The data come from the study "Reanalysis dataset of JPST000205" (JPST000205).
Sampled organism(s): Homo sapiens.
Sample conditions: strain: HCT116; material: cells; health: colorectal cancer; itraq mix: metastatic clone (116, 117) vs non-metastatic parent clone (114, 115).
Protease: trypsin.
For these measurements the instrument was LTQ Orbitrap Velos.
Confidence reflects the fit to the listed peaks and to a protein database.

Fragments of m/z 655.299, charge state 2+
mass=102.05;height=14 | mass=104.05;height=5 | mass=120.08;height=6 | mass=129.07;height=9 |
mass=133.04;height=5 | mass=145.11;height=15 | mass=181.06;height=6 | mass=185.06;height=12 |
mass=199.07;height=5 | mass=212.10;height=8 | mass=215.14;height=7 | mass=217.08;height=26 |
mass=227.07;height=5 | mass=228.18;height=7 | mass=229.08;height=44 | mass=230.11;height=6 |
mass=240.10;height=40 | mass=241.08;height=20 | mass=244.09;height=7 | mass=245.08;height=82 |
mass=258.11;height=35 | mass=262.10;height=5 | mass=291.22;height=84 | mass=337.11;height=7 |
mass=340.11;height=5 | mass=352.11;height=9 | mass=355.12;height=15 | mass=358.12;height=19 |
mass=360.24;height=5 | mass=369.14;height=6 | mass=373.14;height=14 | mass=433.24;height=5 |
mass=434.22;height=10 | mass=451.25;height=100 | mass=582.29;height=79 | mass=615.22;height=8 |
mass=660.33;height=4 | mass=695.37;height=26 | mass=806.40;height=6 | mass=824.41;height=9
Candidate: (ac)-ADEQEIMC(cam)K(itraq4) - 99%
Formula: C50[13C]3H88N13[15N]O20S2; Calculated monoisotopic mass: 1308.5812 Da; Share of listed intensity explained: 82%; Protein's organism: Homo sapiens; Residues whose order the peaks leave open: A1-D2
Assignments:
  291.22 y(1)
  451.25 y(2)
  582.29 y(3)
  695.37 y(4)
  824.41 y(5)
  229.08 b(2)
  358.12 b(3)
  615.22 b(5)
  433.24 y(2)-H2O
  434.22 y(2)-NH3
  806.40 y(5)-H2O
  340.11 b(3)-H2O
  217.08 int(DE-CO)
  227.07 int(DE-H2O)
  230.11 int(EQ-CO)
  240.10 int(EQ-H2O)
  245.08 int(DE)
  258.11 int(EQ)
  355.12 int(DEQ-H2O)
  373.14 int(DEQ)
  102.05 immonium E
  104.05 immonium M
  133.04 immonium C(cam)